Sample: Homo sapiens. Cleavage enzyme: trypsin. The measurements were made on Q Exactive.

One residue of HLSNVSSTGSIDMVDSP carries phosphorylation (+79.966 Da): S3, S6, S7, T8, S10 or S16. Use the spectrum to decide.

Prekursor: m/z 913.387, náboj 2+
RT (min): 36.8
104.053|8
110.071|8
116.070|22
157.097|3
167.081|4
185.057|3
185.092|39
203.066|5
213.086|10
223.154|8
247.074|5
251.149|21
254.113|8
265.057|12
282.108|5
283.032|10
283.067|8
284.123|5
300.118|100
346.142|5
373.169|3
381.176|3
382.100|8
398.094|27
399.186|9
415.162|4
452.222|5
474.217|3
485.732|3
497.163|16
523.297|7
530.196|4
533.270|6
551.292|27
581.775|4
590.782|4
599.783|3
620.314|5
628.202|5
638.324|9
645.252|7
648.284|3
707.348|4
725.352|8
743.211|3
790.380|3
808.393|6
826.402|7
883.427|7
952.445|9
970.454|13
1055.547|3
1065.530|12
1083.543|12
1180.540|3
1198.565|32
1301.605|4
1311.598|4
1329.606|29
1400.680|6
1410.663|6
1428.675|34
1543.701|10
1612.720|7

b12 at 1198.565, b13 at 1329.606 and b14 at 1428.675 will fit S16 but will not fit S10. The observation of b12 at 1198.565, b13 at 1329.606 and b14 at 1428.675 is consistent with S16 and inconsistent with T8. Agreement with b12 at 1198.565, b13 at 1329.606 and b14 at 1428.675 is found for S16 but not for S7. HLSNVSSTGSIDMVDS(+79.97)P, with S16 as the site.

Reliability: firm, 99%
Fragment assignments: 116.070 [y1], 283.067 [y2], 398.094 [y3], 497.163 [y4], 628.202 [y5], 251.149 [b2], 452.222 [b4], 551.292 [b5], 638.324 [b6], 725.352 [b7], 826.402 [b8], 883.427 [b9], 970.454 [b10], 485.732 [b10^2+], 1083.543 [b11], 1198.565 [b12], 599.783 [b12^2+], 1329.606 [b13], 1428.675 [b14], 1543.701 [b15], 185.092 [y2-H3PO4], 265.057 [y2-H2O], 300.118 [y3-H3PO4], 399.186 [y4-H3PO4], 645.252 [y6-H3PO4], 620.314 [b6-H2O], 707.348 [b7-H2O], 808.393 [b8-H2O], 952.445 [b10-H2O], 1065.530 [b11-H2O], 533.270 [b11-H2O^2+], 590.782 [b12-H2O^2+], 1311.598 [b13-H2O], 1410.663 [b14-H2O], 1612.720 [b16-H3PO4], 223.154 [a2], 523.297 [a5], 1055.547 [a11], 1301.605 [a13], 1400.680 [a14], 247.074 [internal DM], 283.032 [internal DS(+79.97)], 346.142 [internal DMV], 373.169 [internal GSID], 382.100 [internal VDS(+79.97)], 104.053 [imm. M], 110.071 [imm. H]